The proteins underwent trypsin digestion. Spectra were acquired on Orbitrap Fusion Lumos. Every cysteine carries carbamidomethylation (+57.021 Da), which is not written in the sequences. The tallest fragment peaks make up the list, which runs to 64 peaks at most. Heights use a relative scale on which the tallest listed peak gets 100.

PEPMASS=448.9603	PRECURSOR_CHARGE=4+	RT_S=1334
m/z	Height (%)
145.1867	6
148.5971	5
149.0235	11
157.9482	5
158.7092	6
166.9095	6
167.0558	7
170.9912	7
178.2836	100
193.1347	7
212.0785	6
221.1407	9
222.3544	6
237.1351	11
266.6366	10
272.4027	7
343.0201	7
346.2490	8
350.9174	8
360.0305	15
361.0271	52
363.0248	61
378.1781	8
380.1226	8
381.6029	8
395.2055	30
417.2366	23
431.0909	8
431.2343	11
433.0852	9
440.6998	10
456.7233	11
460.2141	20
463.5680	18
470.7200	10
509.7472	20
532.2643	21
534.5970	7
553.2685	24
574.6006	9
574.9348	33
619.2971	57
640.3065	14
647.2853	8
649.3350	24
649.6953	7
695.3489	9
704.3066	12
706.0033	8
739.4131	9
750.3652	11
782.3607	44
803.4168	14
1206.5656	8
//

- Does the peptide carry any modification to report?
  Affirmative: oxidation on M3.

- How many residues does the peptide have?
  Residues: 15.

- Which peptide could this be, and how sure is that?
  AGM(ox)EVRDVHYSHYGR
Estimated confidence: 99%
Runners-up: none close

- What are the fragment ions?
  395.2055 is y3, 532.2643 is y4, 266.6366 is y4²⁺, 619.2971 is y5, 782.3607 is y6, 460.2141 is y7²⁺, 509.7472 is y8²⁺, 463.5680 is y11³⁺, 574.6006 is y14³⁺, 378.1781 is y3-NH3, 750.3652 is y12-H2O²⁺

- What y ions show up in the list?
  y3, y4, y5, y6, y7, y8, y11 and y14.

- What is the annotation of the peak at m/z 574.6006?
  The signal at m/z 574.6006 is annotated y14³⁺: the last 14 residues (GMEVRDVHYSHYGR), charge 3+.